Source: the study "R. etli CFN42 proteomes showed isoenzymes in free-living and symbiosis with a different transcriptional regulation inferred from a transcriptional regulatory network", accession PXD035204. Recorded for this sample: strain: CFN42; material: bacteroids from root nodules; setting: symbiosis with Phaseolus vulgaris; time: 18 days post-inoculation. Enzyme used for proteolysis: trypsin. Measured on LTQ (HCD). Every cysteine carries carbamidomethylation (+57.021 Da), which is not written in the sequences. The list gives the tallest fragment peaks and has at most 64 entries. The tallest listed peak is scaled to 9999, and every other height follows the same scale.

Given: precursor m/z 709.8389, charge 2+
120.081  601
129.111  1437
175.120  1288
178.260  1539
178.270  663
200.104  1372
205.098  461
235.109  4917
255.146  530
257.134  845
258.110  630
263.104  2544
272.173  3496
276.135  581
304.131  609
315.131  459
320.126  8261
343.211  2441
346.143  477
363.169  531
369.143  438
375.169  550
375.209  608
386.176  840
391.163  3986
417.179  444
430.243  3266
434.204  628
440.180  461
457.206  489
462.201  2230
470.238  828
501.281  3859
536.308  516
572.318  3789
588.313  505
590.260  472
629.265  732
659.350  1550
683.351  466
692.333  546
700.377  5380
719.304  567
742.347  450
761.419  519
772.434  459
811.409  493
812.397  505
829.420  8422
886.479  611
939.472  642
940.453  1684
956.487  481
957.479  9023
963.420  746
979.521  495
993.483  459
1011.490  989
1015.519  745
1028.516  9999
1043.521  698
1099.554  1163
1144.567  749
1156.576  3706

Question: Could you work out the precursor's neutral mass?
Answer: Neutral mass: 1417.663 Da; formula: (m/z − 1.00728) × 2.

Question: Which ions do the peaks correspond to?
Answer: 175.120 y1 +R | 272.173 y2 +P | 343.211 y3 +A | 430.243 y4 +S | 501.281 y5 +A | 572.318 y6 +A | 700.377 y7 +Q | 829.420 y8 +E | 957.479 y9 +Q | 1028.516 y10 +A | 1099.554 y11 +A | 1156.576 y12 +G | 263.104 b2 +DF | 320.126 b3 +G | 391.163 b4 +A | 462.201 b5 +A | 590.260 b6 +Q | 719.304 b7 +E | 255.146 y2-NH3 | 683.351 y7-NH3 | 811.409 y8-H2O | 812.397 y8-NH3 | 939.472 y9-H2O | 940.453 y9-NH3 | 470.238 y9-H2O^2+ | 1011.490 y10-NH3 | 235.109 a2 | 363.169 a4 | 434.204 a5 | 200.104 AQ internal | 205.098 FG internal | 258.110 QE internal | 276.135 FGA internal | 457.206 AQEQ internal | 120.081 imm. F

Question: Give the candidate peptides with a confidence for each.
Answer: DFGAAQEQAASAPR (secure, 99%)

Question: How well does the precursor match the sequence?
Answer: Calculated m/z 709.8366 implies an error of +3.3 ppm.

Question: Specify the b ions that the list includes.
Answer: b2, b3, b4, b5, b6 and b7.

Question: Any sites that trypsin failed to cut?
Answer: None were missed.

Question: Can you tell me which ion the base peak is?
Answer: m/z 1028.516 corresponds to y10, i.e. the last 10 residues (AQEQAASAPR), charge 1+.